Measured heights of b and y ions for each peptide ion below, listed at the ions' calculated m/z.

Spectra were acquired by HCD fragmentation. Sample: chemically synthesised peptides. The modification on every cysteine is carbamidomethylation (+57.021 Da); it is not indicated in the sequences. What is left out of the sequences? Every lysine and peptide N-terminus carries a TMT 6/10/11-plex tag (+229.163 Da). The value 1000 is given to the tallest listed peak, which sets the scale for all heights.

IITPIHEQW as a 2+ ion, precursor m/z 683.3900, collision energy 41
205.097:70 y1
333.156:10 y2
343.254:370 b1
452.795:90 b6 2+
456.338:410 b2
517.316:60 b7 2+
557.386:970 b3
581.345:10 b8 2+
599.257:40 y4
654.439:80 b4
767.523:1000 b5
809.394:10 y6
904.582:30 b6

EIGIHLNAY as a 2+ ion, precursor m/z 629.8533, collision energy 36
182.081:20 y1
253.118:20 y2
359.213:60 b1
390.234:530 b5 2+
446.776:80 b6 2+
472.297:50 b2
503.798:180 b7 2+
529.318:400 b3
539.316:50 b8 2+
617.304:10 y5
642.402:1000 b4
779.461:140 b5

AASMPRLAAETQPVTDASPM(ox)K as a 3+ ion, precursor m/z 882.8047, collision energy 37
301.207:229 b1
310.686:98 y3 2+
372.244:131 b2
376.276:590 y1
422.239:131 b6 2+
459.276:82 b3
514.300:33 b8 2+
523.311:33 y2
549.818:33 b9 2+
590.317:279 b4
614.339:377 b10 2+
620.364:312 y3
664.863:246 b11 2+
687.370:33 b5
707.396:164 y4
728.893:1000 b12 2+
777.419:361 b13 2+
778.433:229 y5
826.953:475 b14 2+
843.471:33 b6
877.477:197 b15 2+
893.460:49 y6
934.991:918 b16 2+
970.509:295 b17 2+
994.508:115 y7
1014.025:213 b18 2+
1027.592:33 b8
1062.552:16 b19 2+
1098.629:33 b9
1190.629:98 y9
1227.672:98 b10
1328.719:82 b11
1456.778:262 b12
1868.974:33 b16

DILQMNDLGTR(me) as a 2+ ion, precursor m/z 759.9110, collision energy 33
189.135:360 y1
290.182:30 y2
345.197:560 b1
347.204:60 y3
458.281:350 b2
460.288:1000 y4
571.365:330 b3
575.315:40 y5
689.358:70 y6
699.424:310 b4
820.398:90 y7
830.464:100 b5
944.507:60 b6
948.457:120 y8
1059.534:410 b7
1061.541:250 y9
1172.618:70 b8
1174.625:150 y10
1229.640:50 b9
1330.687:60 b10

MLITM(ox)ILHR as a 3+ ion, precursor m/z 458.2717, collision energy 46
156.593:30 y2 2+
175.119:550 y1
312.178:190 y2
361.211:1000 b1
425.262:220 y3
474.295:980 b2
538.346:120 y4
587.379:210 b3
688.427:90 b4

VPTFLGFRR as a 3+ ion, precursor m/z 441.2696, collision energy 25
175.119:500 y1
239.648:60 y3 2+
268.159:120 y4 2+
324.701:240 y5 2+
329.239:380 b1
331.220:20 y2
398.235:100 y6 2+
478.288:90 y3
497.285:740 y8 2+
527.339:590 b3
535.310:490 y4
574.345:540 b8 2+
648.394:150 y5
674.407:1000 b4
787.492:50 b5
795.462:30 y6
844.513:50 b6
991.581:30 b7
993.563:30 y8

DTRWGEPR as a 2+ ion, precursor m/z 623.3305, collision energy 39
175.119:180 y1
272.172:1000 y2
345.197:110 b1
400.712:10 y6 2+
401.214:10 y3
451.236:380 y7 2+
458.236:20 y4
487.748:40 b6 2+
536.275:30 b7 2+
644.315:60 y5
845.447:30 b5
901.464:30 y7
974.489:190 b6
1071.542:20 b7